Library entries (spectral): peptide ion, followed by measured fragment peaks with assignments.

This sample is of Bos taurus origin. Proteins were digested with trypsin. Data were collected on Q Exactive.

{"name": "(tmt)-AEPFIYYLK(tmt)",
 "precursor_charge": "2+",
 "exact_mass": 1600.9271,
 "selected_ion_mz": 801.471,
 "mz": [101.071, 110.072, 120.081, 132.081, 136.076, 138.055, 157.133, 158.093, 159.092, 169.097, 169.133, 173.128, 173.150, 175.119, 175.156, 186.153, 188.160, 201.124, 217.134, 229.118, 229.167, 230.170, 233.165, 245.128, 248.181, 273.213, 301.208, 315.260, 343.254, 358.213, 376.276, 390.210, 402.255, 414.337, 430.250, 442.323, 473.331, 489.360, 521.276, 527.305, 543.361, 571.366, 646.376, 652.424, 656.453, 674.371, 684.449, 702.460, 729.415, 759.461, 787.457, 815.489, 922.521, 928.574, 950.519, 1085.585, 1113.588, 1172.697, 1226.663, 1443.823, 1444.812, 1445.798, 1446.813, 1448.799],
 "int": [2, 18, 16, 3, 20, 4, 2, 2, 10, 2, 2, 2, 5, 4, 6, 4, 9, 2, 6, 2, 3, 100, 3, 13, 26, 16, 29, 17, 33, 6, 32, 6, 20, 3, 40, 19, 5, 14, 2, 5, 4, 27, 7, 12, 2, 14, 10, 3, 2, 7, 10, 12, 2, 4, 8, 2, 4, 12, 3, 3, 7, 6, 7, 2],
 "annotation": ["", "", "F immonium", "", "Y immonium", "", "", "", "", "", "", "", "", "", "", "", "", "", "", "", "", "cleaved tag", "", "", "", "a1", "b1", "", "", "int. PFI", "y1", "", "a2", "", "b2", "", "", "y2", "int. PFIY", "b3", "", "", "a4", "y3", "", "b4", "", "", "", "a5", "b5", "y4", "a6", "y5", "b6", "a7", "b7", "y7", "b8", "", "", "", "", ""]}
Probability: 0.99

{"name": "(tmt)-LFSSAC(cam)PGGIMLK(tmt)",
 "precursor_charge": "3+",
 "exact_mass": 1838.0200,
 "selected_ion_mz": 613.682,
 "mz": [104.053, 110.072, 116.017, 120.081, 133.043, 136.076, 143.118, 155.082, 159.092, 169.133, 175.119, 176.160, 184.108, 188.071, 188.160, 205.097, 212.103, 217.137, 230.170, 248.181, 292.130, 297.192, 315.112, 315.260, 325.187, 343.254, 359.211, 375.273, 376.276, 430.247, 456.221, 472.795, 473.334, 489.361, 490.320, 490.371, 542.357, 543.340, 553.777, 559.345, 573.812, 577.355, 615.332, 619.397, 620.401, 636.393, 646.377, 664.387, 672.347, 707.430, 717.415, 733.488, 735.424, 752.455, 765.107, 790.508, 804.446, 835.416, 847.529, 867.460, 895.455, 944.581, 1049.528, 1106.551],
 "int": [13, 22, 8, 30, 51, 29, 10, 34, 13, 4, 5, 4, 4, 14, 6, 9, 60, 11, 76, 16, 6, 33, 5, 10, 14, 27, 11, 5, 100, 5, 5, 8, 15, 70, 12, 7, 4, 9, 5, 4, 11, 19, 4, 4, 84, 8, 23, 40, 6, 13, 11, 7, 50, 4, 6, 12, 9, 7, 15, 26, 48, 19, 5, 23],
 "annotation": ["M immonium", "", "", "F immonium", "C(cam) immonium", "", "", "int. PG", "", "", "", "", "", "", "", "", "int. PGG", "", "cleaved tag", "", "", "", "int. C(cam)PG", "a1", "int. PGGI", "b1", "", "", "y1", "", "", "y7++", "", "y2", "b2", "", "", "", "", "b3-H2O", "", "b3", "", "", "y3", "a4", "b4-H2O", "b4", "", "a5", "b5-H2O", "y4", "b5", "", "", "y5", "", "", "y6", "a6", "b6", "y7", "b8", "b9"]}
Probability: 0.99

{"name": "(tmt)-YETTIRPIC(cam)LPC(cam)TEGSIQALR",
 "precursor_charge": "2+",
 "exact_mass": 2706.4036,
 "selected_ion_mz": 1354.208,
 "mz": [110.072, 112.087, 115.087, 116.071, 138.055, 157.134, 158.092, 168.065, 175.119, 175.156, 176.160, 188.159, 204.087, 230.170, 248.180, 271.177, 288.203, 345.198, 359.242, 365.239, 371.174, 376.275, 393.234, 487.299, 494.279, 522.276, 600.378, 623.324, 680.337, 696.373, 724.371, 744.436, 819.442, 837.455, 854.483, 935.982, 951.529, 976.527, 992.523, 993.554, 1011.003, 1040.515, 1054.522, 1093.572, 1111.061, 1175.089, 1210.615, 1231.606, 1267.148, 1267.631, 1275.657, 1308.715, 1309.200, 1323.685, 1325.673, 1332.200, 1336.687, 1344.729, 1345.215, 1345.683, 1448.811, 1476.797, 1504.704, 1714.862],
 "int": [5, 9, 6, 9, 19, 4, 12, 7, 78, 5, 5, 8, 6, 64, 26, 6, 7, 5, 7, 8, 4, 11, 20, 6, 5, 20, 4, 14, 5, 6, 19, 36, 5, 14, 4, 5, 7, 18, 6, 16, 5, 5, 9, 21, 6, 12, 8, 21, 13, 9, 7, 14, 16, 11, 5, 31, 5, 6, 20, 100, 8, 4, 5, 24],
 "annotation": ["", "R-NH3 immonium", "", "", "", "", "y1-NH3", "", "y1", "", "", "", "", "cleaved tag", "", "y2-NH3", "y2", "", "y3", "a1", "int. PIC(cam)", "", "b1", "y4", "a2", "b2", "y5", "b3", "", "a4", "b4", "y7", "b5-H2O", "b5", "", "y16++", "", "b6-NH3", "y17++", "b6", "b15++", "", "b16++", "y19++", "b17++", "b18++", "b19++", "y11", "b20++", "", "", "", "", "", "", "", "", "", "precursor-H2O++", "precursor-NH3++", "a10", "b10", "", "y15"]}
Probability: 0.99